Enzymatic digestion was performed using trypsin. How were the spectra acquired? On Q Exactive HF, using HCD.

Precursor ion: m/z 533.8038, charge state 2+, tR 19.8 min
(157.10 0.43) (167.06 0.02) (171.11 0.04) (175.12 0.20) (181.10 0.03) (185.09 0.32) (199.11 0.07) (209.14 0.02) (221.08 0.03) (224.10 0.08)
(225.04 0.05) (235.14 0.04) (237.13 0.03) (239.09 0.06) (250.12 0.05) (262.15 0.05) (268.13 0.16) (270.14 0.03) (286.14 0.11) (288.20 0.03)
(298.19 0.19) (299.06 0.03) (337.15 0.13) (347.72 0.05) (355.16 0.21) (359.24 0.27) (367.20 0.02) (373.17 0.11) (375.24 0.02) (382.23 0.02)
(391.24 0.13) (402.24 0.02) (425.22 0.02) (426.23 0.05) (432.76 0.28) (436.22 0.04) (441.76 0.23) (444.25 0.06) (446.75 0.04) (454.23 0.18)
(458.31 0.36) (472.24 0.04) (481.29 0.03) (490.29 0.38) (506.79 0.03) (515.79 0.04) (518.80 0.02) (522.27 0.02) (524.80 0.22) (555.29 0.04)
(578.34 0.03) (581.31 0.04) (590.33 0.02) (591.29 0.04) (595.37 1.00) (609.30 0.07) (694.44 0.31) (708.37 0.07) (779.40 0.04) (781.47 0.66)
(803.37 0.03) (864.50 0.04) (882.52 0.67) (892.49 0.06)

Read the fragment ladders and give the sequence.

The precursor is at m/z 533.8038, its charge is 2+, and its neutral mass is 1065.593 Da.

y series, read from the C-terminus, starting from water plus a proton (19.018):
y1 175.12: +156.10 = R
y2 288.20: +113.08 = L/I
y3 359.24: +71.04 = A
y4 458.31: +99.07 = V
y5 595.37: +137.06 = H
y6 694.44: +99.07 = V
y7 781.47: +87.03 = S
y8 882.52: +101.05 = T
From the last y ion up to MH+: 184.08 = a mass that would fit P + S

The b series is read from the N-terminus and starts from a proton (1.007):
b2 185.09: +184.08 = a mass that would fit P + S
b3 286.14: +101.05 = T
b4 373.17: +87.03 = S
b5 472.24: +99.07 = V
b6 609.30: +137.06 = H
b7 708.37: +99.07 = V
b8 779.40: +71.03 = A
b9 892.49: +113.09 = L/I
Beyond the last b ion, up to the whole peptide (MH+, less water): 156.10 = R

That gives (184.08 Da)TSVHVALR; these steps do not settle the rest. L is written for L/I.

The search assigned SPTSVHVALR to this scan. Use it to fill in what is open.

184.08 = SP (calculated 184.085)
The peptide's calculated mass is 1065.593 Da.

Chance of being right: 0.99
What each peak is: 595.37: y5 | 882.52: y8 | 781.47: y7 | 157.10: a2 | 490.29: y9²⁺ | 458.31: y4 | 185.09: b2 | 694.44: y6 | 432.76: y8-H2O²⁺ | 359.24: y3 | 441.76: y8²⁺ | 524.80: precursor-H2O²⁺ | 355.16: b4-H2O | 175.12: y1 | 298.19: y5²⁺ | 454.23: b5-H2O | 268.13: b3-H2O | 391.24: y7²⁺ | 286.14: b3 | 373.17: b4 | 609.30: b6 | 199.11: int. PT | 708.37: b7 | 444.25: a5 | 892.49: b9 | 347.72: y6²⁺ | 864.50: y8-H2O | 171.11: int. VA | 591.29: b6-H2O | 581.31: a6 | 472.24: b5 | 779.40: b8 | 237.13: int. VH | 288.20: y2 | 578.34: y5-NH3 | 181.10: int. PT-H2O | 481.29: y9-H2O²⁺ | 209.14: int. VH-CO | 425.22: int. TSVH | 522.27: int. PTSVH | 382.23: y7-H2O²⁺